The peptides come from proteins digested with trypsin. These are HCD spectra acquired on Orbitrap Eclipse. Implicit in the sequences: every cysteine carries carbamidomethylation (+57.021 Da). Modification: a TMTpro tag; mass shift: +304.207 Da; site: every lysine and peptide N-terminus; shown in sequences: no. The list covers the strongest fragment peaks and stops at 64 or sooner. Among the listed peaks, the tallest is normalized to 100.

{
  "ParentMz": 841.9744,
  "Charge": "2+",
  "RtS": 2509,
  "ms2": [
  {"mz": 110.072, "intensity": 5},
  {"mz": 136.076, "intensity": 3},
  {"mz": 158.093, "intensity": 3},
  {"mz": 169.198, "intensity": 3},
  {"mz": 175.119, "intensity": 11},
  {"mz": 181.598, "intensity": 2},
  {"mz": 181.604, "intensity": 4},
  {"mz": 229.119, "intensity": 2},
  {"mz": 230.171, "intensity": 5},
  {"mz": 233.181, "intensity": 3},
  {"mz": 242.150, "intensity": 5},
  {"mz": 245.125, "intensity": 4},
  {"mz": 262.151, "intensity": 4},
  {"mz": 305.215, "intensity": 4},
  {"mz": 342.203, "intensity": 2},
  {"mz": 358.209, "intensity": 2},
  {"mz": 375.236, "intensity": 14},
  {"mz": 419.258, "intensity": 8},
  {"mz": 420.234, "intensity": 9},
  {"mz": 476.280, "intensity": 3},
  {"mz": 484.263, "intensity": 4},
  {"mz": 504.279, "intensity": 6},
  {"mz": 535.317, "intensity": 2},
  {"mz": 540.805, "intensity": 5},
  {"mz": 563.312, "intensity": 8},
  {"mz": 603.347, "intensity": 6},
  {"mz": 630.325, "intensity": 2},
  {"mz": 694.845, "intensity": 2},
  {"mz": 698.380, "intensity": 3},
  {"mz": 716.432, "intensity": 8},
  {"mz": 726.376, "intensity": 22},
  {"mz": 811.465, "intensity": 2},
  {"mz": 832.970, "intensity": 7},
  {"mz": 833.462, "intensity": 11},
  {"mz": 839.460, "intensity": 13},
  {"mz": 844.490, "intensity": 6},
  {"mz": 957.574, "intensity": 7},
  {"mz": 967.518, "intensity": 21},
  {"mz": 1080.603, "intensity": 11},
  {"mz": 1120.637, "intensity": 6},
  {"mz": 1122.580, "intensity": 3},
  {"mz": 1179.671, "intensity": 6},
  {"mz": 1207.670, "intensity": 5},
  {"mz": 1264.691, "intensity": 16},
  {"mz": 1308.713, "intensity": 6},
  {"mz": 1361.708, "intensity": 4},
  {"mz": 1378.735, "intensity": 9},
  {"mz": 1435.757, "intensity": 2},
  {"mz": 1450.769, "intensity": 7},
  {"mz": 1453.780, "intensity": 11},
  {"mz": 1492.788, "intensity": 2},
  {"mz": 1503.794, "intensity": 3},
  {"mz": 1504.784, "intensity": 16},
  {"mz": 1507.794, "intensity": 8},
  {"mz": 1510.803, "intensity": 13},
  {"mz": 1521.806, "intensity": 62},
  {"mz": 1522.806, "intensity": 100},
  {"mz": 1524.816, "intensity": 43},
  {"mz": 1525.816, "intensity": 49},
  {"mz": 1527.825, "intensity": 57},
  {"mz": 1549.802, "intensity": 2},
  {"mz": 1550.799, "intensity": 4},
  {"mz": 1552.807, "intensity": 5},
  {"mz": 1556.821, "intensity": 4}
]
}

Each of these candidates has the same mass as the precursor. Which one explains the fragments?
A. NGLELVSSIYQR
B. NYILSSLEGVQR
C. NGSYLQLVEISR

C. Looking at matched b and y ions, we get 5 for A, 3 for B and 20 for C.

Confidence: 99%
Ion assignments: 136.076 (imm. Y), 158.093 (y1-NH3), 175.119 (y1), 245.125 (y2-NH3), 262.151 (y2), 305.215 (tag ion), 342.203 (internal LVE), 358.209 (y3-NH3), 375.236 (y3), 419.258 (b1), 476.280 (b2), 504.279 (y4), 535.317 (a3), 563.312 (b3), 603.347 (y5), 698.380 (a4), 716.432 (y6), 726.376 (b4), 811.465 (a5), 832.970 (prec-H2O²⁺), 833.462 (prec-NH3²⁺), 839.460 (b5), 844.490 (y7), 957.574 (y8), 967.518 (b6), 1080.603 (b7), 1120.637 (y9), 1179.671 (b8), 1207.670 (y10), 1264.691 (y11), 1308.713 (b9)